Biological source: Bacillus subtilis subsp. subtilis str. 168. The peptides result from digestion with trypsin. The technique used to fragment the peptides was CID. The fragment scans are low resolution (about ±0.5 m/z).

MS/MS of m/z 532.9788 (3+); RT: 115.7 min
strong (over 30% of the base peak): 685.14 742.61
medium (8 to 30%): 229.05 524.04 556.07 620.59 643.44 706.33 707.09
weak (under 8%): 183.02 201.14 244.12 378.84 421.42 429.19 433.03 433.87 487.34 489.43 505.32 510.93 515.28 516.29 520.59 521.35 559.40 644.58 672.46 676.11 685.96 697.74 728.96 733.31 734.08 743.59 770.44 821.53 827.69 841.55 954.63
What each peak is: 685.14 [y12²⁺], 742.61 [y13²⁺], 620.59 [y11²⁺], 643.44 [y5], 229.05 [b2], 556.07 [y10²⁺], 520.59 [y9²⁺], 841.55 [b8], 954.63 [b9], 201.14 [a2], 244.12 [y2], 429.19 [y3], 770.44 [b7], 827.69 [y7], 421.42 [b8²⁺], 487.34 [b4], 644.58 [y5 isotope], 378.84 [y6²⁺]
Proposed peptide: LDEEALVAILTK[+57.0215]PK
Probability: 70%
Other contenders: none in contention
Measured neutral mass: 1595.915 Da